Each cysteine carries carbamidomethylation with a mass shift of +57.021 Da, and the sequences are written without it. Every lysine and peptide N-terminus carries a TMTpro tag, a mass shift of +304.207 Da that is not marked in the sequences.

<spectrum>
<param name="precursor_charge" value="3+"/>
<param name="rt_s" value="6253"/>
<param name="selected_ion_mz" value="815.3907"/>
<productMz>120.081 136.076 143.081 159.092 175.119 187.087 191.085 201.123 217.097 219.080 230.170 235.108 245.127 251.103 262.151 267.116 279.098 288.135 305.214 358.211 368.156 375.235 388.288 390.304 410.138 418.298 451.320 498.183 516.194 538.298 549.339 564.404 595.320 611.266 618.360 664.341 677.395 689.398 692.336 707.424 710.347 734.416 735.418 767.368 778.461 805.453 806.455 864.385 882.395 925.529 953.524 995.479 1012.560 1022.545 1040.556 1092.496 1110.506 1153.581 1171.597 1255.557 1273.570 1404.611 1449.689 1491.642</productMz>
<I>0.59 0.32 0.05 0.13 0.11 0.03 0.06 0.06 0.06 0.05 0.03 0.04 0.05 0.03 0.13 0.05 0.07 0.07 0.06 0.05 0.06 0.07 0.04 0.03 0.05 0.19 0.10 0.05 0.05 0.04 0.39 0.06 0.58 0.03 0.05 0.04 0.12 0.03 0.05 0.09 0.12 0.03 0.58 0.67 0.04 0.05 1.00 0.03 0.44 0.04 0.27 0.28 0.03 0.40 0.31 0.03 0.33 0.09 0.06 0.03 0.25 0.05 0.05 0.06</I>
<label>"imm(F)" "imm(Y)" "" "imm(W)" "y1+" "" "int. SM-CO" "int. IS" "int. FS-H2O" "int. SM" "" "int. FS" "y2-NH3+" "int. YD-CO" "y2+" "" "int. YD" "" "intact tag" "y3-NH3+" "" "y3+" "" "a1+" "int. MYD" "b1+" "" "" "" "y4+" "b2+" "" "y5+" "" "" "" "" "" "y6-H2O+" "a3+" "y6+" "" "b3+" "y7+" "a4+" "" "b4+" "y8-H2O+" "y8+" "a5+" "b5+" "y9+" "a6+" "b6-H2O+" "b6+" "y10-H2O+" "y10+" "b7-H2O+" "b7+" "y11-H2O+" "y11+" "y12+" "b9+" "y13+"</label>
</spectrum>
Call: LMWAFSMYDLDGN(deam)GYISR (0.99)
Mods: deamidation on N13
Molecular formula: C105[13C]7H163N23[15N]2O32S2
Calculated monoisotopic mass: 2443.1513 Da
Explained intensity: 90%
Backbone bonds with an ion: 17 of 17
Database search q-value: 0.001
Measured neutral mass: 2443.150 Da

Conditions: The sample was obtained from Rattus norvegicus. Recorded for this sample: material: hippocampus; time: young adult (8 weeks old at start); tmt mix: ethanol gavage and water gavage rats; fraction: 15. The protein sample was treated with trypsin for digestion. Source instrument: Q Exactive HF.